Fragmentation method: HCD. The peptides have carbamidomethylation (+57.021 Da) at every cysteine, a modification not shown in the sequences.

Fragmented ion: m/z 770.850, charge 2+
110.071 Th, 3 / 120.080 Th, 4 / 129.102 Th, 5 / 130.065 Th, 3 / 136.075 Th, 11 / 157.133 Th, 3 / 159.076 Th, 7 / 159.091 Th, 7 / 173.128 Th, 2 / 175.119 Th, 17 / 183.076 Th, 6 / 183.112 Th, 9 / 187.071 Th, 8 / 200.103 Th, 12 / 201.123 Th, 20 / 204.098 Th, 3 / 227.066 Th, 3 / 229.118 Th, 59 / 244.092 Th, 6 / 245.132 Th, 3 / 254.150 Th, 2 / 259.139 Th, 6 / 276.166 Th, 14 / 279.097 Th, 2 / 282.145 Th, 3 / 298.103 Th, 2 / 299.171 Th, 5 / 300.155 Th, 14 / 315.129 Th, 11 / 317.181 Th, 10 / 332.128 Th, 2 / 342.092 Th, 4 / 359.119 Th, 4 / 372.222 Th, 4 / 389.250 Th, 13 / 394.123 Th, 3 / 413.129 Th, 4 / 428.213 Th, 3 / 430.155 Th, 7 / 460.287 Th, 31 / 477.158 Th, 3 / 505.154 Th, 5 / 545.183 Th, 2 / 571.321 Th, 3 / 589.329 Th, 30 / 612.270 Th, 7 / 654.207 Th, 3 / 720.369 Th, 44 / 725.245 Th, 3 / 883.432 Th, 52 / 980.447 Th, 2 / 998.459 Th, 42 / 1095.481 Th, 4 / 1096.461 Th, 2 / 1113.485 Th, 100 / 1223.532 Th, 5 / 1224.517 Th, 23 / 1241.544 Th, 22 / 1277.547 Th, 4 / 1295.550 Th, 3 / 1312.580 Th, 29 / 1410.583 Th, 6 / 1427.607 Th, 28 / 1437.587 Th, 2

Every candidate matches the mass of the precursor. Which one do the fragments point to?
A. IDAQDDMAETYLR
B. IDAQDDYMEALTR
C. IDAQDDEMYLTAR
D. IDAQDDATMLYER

B, i.e. IDAQDDYMEALTR.

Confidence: 0.99
Identified fragments:
y1 175.12
y2 276.17
y3 389.25
y4 460.29
y5 589.33
y6 720.37
y7 883.43
y8 998.46
y9 1113.49
y10 1241.54
y11 1312.58
y12 1427.61
b2 229.12
b3 300.16
b4 428.21
y2-NH3 259.14
y3-NH3 372.22
y5-H2O 571.32
y8-H2O 980.45
y9-H2O 1095.48
y9-NH3 1096.46
y10-H2O 1223.53
y10-NH3 1224.52
y10-H2O^2 612.27
y11-NH3 1295.55
y12-NH3 1410.58
b3-H2O 282.15
a2 201.12
int. DA-CO 159.08
int. DA 187.07
int. AQ 200.10
int. QD 244.09
int. DY 279.10
int. DAQ 315.13
int. MEA 332.13
int. QDD 359.12
int. DDY 394.12
int. DAQD 430.16
immonium Y 136.08